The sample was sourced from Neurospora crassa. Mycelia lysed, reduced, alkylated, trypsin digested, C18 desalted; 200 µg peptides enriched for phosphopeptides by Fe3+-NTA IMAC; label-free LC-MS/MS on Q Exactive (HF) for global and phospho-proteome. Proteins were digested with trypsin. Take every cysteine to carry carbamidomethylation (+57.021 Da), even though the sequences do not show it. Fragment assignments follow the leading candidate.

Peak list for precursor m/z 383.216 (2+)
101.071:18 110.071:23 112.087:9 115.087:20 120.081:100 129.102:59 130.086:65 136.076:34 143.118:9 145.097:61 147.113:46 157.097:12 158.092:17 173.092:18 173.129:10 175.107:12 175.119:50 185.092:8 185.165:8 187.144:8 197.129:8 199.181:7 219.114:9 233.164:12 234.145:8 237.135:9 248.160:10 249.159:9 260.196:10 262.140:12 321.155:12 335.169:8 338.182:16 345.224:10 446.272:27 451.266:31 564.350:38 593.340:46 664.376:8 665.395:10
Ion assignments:
  175.119 y1
  345.224 y3
  446.272 y4
  593.340 y5
  664.376 y6
  173.092 b2
  158.092 y1-NH3
  145.097 a2
  112.087 imm. R-NH3
  120.081 imm. F
Peptide matches:
1. TAFTGLR | 0.99
PTMs: none
Bonds covered: 5 of 6
From protein: N-acetyltransferase B complex non catalytic subunit (NCU02218, Q7S4H5)
Position in protein: 845-851
Protein's organism: Neurospora crassa
Residues the ladder does not order: G5-L6